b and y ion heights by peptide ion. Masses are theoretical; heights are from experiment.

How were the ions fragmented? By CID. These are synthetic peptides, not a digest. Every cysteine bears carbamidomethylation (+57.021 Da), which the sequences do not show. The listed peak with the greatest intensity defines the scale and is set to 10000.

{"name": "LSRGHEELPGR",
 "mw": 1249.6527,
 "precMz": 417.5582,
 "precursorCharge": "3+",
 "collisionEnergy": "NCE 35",
 "peaks": [[165.100, 500, "y3²⁺"], [175.119, 500, "y1"], [221.642, 300, "y4²⁺"], [232.140, 600, "y2"], [276.156, 2300, "b5²⁺"], [329.193, 10000, "y3"], [340.677, 5000, "b6²⁺"], [350.685, 300, "y6²⁺"], [405.199, 7500, "b7²⁺"], [442.277, 3101, "y4"], [447.725, 2100, "y8²⁺"], [461.741, 6699, "b8²⁺"], [510.267, 200, "b9²⁺"], [525.776, 400, "y9²⁺"], [538.778, 200, "b10²⁺"], [551.305, 3999, "b5"], [569.292, 2200, "y10²⁺"], [571.320, 2900, "y5"], [680.347, 200, "b6"], [700.362, 1100, "y6"], [809.390, 500, "b7"], [922.474, 200, "b8"]]}

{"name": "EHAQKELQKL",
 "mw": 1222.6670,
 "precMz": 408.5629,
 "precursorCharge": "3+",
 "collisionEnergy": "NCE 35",
 "peaks": [[132.102, 1053, "y1"], [260.197, 1053, "y2"], [267.109, 526, "b2"], [379.742, 1578, "y6²⁺"], [388.255, 526, "y3"], [443.771, 2106, "y7²⁺"], [479.290, 10000, "y8²⁺"], [501.340, 1578, "y4"], [546.793, 9473, "b9²⁺"], [630.382, 1053, "y5"]]}

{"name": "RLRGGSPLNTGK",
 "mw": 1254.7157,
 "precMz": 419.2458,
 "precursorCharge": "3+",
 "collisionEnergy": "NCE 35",
 "peaks": [[147.113, 1000, "y1"], [204.134, 1500, "y2"], [213.650, 400, "b3²⁺"], [242.161, 300, "b4²⁺"], [270.192, 400, "b2"], [305.182, 1700, "y3"], [314.188, 1300, "b6²⁺"], [315.184, 1100, "y6²⁺"], [358.701, 300, "y7²⁺"], [362.714, 500, "b7²⁺"], [387.211, 200, "y8²⁺"], [426.294, 100, "b3"], [476.278, 6499, "b9²⁺"], [493.773, 100, "y10²⁺"], [526.802, 2600, "b10²⁺"], [532.309, 700, "y5"], [540.336, 100, "b5"], [550.315, 300, "y11²⁺"], [555.312, 10000, "b11²⁺"], [629.362, 1200, "y6"], [724.421, 100, "b7"], [830.437, 100, "y9"]]}

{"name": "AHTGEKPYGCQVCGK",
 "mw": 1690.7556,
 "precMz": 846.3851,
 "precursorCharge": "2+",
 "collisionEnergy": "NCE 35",
 "peaks": [[310.151, 400, "b3"], [364.165, 1100, "y3"], [367.172, 200, "b4"], [463.233, 600, "y4"], [496.215, 1400, "b5"], [591.292, 400, "y5"], [598.781, 300, "y10²⁺"], [615.272, 100, "b11²⁺"], [624.310, 2000, "b6"], [664.806, 400, "b12²⁺"], [691.813, 300, "y12²⁺"], [721.363, 200, "b7"], [742.337, 5601, "y13²⁺"], [744.822, 1100, "b13²⁺"], [751.323, 400, "y6"], [773.332, 1200, "b14²⁺"], [808.344, 1300, "y7"], [810.867, 1300, "y14²⁺"], [884.426, 700, "b8"], [941.448, 300, "b9"], [971.407, 300, "y8"], [1068.460, 10000, "y9"], [1101.478, 400, "b10"], [1196.555, 1801, "y10"], [1229.537, 700, "b11"], [1325.598, 200, "y11"], [1328.605, 1899, "b12"], [1382.619, 2000, "y12"], [1483.667, 1500, "y13"], [1488.636, 300, "b13"]]}

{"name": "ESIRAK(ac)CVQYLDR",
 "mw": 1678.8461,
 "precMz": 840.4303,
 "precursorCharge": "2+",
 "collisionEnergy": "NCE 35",
 "peaks": [[290.146, 200, "y2"], [364.208, 100, "b6²⁺"], [403.230, 200, "y3"], [486.267, 700, "b4"], [557.304, 300, "b5"], [562.282, 200, "y8²⁺"], [566.293, 1200, "y4"], [597.800, 300, "y9²⁺"], [639.319, 400, "b10²⁺"], [675.851, 400, "y10²⁺"], [694.352, 1400, "y5"], [695.861, 200, "b11²⁺"], [727.410, 900, "b6"], [732.393, 800, "y11²⁺"], [775.909, 10000, "y12²⁺"], [793.420, 1100, "y6"], [887.440, 600, "b7"], [953.451, 1899, "y7"], [986.509, 1400, "b8"], [1114.567, 2100, "b9"], [1123.556, 1600, "y8"], [1194.594, 2900, "y9"], [1277.631, 1000, "b10"], [1390.715, 700, "b11"], [1505.742, 8301, "b12"]]}

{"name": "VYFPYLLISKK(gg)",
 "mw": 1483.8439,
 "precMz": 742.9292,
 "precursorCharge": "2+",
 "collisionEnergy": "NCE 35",
 "peaks": [[261.156, 300, "y1"], [263.139, 1400, "b2"], [389.251, 200, "y2"], [410.207, 800, "b3"], [476.283, 1300, "y3"], [489.803, 200, "y7²⁺"], [538.329, 1700, "y8²⁺"], [589.367, 1100, "y4"], [611.863, 10000, "y9²⁺"], [670.324, 400, "b5"], [693.395, 400, "y10²⁺"], [702.451, 1500, "y5"], [783.408, 400, "b6"], [815.535, 500, "y6"], [896.492, 500, "b7"], [978.598, 200, "y7"], [1009.576, 800, "b8"], [1075.651, 6299, "y8"], [1096.608, 400, "b9"], [1222.719, 1000, "y9"], [1224.703, 300, "b10"]]}